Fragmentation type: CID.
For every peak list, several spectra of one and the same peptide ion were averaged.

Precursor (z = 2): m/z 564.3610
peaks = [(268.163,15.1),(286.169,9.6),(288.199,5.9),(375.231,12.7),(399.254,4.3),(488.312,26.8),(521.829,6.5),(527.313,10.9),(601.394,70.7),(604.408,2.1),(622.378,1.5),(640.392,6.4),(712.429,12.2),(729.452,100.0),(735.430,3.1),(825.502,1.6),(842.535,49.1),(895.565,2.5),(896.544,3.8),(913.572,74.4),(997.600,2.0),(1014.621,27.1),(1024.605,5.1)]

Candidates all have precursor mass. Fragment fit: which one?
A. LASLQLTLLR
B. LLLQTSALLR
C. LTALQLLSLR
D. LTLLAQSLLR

C, LTALQLLSLR.

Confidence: 0.99
Interpreted peaks:
268.16,b3-H2O
286.17,b3
288.20,y2
375.23,y3
399.25,b4
488.31,y4
527.31,b5
601.39,y5
622.38,b6-H2O
640.39,b6
712.43,y6-NH3
729.45,y6
825.50,y7-NH3
842.54,y7
895.57,y8-H2O
896.54,y8-NH3
913.57,y8
997.60,y9-NH3
1014.62,y9